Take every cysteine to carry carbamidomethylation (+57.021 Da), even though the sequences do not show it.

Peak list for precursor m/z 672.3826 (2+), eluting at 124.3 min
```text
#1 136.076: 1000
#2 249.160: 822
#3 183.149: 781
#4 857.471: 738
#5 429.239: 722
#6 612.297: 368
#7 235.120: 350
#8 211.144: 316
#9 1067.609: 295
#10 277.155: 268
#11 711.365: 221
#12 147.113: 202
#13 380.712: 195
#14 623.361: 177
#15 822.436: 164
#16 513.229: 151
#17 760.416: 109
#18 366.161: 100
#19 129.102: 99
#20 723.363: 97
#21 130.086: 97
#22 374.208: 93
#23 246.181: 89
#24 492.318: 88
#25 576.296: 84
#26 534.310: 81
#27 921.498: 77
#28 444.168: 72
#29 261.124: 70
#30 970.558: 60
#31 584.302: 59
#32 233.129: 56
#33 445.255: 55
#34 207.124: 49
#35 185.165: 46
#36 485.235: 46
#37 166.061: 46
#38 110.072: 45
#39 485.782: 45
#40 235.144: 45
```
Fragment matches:
110.072	imm H
129.102	y(1)-18
130.086	y(1)-17
136.076	imm Y
147.113	y(1)
183.149	int PL-28
207.124	int PH-28
211.144	int PL
233.129	int YP-28
235.120	int PH
246.181	y(2)
249.160	a(2)
261.124	int YP
277.155	b(2)
366.161	int PHM
374.208	b(3)
380.712	y(6)(2+)
429.239	y(7)(2+)
445.255	int PLPH
485.782	y(8)(2+)
492.318	y(4)
513.229	int PHMF
534.310	y(9)(2+)
576.296	int PLPHM
612.297	int PHMFV
623.361	y(5)
711.365	int PHMFVV
723.363	int PLPHMF
760.416	y(6)
857.471	y(7)
970.558	y(8)
1067.609	y(9)
Top hit: IYPLPHMFVVK
Confidence: firm
Other possibilities: nothing close
Elemental formula: C67H102N14O13S | Calculated mass: 1342.7472 Da | Error: +2.6 ppm | Bond coverage: 8 of 10 | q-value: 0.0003 | Observed mass: 1342.751 Da | Residues the ladder does not order: I1-Y2, F8-V9

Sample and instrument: The study's record names Caenorhabditis elegans and Homo sapiens. Proteins were digested with trypsin. Spectra were acquired by HCD fragmentation; the instrument was Q Exactive HF.